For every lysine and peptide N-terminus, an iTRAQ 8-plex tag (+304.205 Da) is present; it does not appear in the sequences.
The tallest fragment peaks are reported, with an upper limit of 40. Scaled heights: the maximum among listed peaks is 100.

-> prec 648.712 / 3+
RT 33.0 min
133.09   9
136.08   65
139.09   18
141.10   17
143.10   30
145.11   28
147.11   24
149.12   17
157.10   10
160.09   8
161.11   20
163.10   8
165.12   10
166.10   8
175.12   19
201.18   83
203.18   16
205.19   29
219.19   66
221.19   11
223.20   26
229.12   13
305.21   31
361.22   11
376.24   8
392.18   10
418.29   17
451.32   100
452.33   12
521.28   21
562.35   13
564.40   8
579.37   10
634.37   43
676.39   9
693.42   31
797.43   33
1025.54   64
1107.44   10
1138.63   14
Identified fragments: y1+ 451.32; y2+ 579.37; y3+ 693.42; b2+ 521.28; b3+ 634.37; b4+ 797.43; b6+ 1025.54; b7+ 1138.63; y2-NH3+ 562.35; y3-NH3+ 676.39; internal-LD 229.12; internal-YLD 392.18; imm. Y 136.08; intact tag 305.21
Putative peptide: SELYLDLINQK 0.99
Chemical formula: C74[13C]14H146N20[15N]2O26 | Calculated mass: 1943.1189 Da | Explained intensity: 47%

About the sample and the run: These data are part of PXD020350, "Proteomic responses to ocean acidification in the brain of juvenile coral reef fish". The sample was taken from Acanthochromis polyacanthus. Sample conditions: material: whole brain; time: juvenile, 5 weeks old; extract: protein, tryptic peptides, SCX fractionated; mixed channels: control and elevated CO2 (short-term, long-term, inter-generational) for sensitive and tolerant parental phenotypes. The sample was digested using trypsin. Instrument used: Q Exactive HF.